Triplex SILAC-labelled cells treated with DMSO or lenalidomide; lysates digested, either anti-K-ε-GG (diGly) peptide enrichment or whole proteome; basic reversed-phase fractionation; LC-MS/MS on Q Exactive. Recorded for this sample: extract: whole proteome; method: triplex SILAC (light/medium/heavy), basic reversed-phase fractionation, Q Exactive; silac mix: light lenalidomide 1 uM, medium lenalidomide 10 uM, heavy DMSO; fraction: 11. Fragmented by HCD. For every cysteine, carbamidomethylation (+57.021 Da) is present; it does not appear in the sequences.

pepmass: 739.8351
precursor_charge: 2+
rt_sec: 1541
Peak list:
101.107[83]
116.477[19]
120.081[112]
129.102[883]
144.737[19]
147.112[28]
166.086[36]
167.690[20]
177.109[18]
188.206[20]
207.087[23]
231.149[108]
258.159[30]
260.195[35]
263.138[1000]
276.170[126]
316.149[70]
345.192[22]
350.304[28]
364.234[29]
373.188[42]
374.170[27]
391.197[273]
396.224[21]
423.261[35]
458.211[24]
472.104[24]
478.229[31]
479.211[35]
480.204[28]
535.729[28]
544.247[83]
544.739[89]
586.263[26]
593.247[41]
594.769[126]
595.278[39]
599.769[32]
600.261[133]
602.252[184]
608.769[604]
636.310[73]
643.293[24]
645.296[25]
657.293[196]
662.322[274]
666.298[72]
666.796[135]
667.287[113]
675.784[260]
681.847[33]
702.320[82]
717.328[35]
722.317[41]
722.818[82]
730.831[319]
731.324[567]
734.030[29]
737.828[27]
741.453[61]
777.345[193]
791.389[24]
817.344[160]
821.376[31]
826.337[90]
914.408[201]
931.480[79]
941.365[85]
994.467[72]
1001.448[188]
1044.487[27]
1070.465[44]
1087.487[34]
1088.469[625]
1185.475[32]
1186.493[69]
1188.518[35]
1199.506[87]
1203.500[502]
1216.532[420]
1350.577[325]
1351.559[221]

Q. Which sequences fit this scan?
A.
#1 KFDSSHDRNEPF (secure)

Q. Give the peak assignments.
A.
101.107 → a1
120.081 → imm(F)
166.086 → y1
258.159 → b2-H2O
263.138 → y2
276.170 → b2
373.188 → b3-H2O
374.170 → b3-NH3
391.197 → b3
478.229 → b4
535.729 → b9-NH3²⁺
544.247 → b9²⁺
544.739 → y9²⁺
593.247 → y10-H2O²⁺
599.769 → b10-H2O²⁺
600.261 → b10-NH3²⁺
602.252 → y10²⁺
608.769 → b10²⁺
645.296 → y5-NH3
657.293 → b11²⁺
662.322 → y5
675.784 → y11²⁺
702.320 → b6
730.831 → parent-H2O²⁺
731.324 → parent-NH3²⁺
777.345 → y6
817.344 → b7
914.408 → y7
1001.448 → y8
1070.465 → b9-NH3
1087.487 → b9
1088.469 → y9
1185.475 → y10-H2O
1199.506 → b10-NH3
1203.500 → y10
1216.532 → b10
1350.577 → y11

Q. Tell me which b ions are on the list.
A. b2, b3, b4, b6, b7, b9, b10 and b11.

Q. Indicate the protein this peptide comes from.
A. Peptidyl-prolyl cis-trans isomerase FKBP5 (FKBP5, Q13451), residues 66 to 77.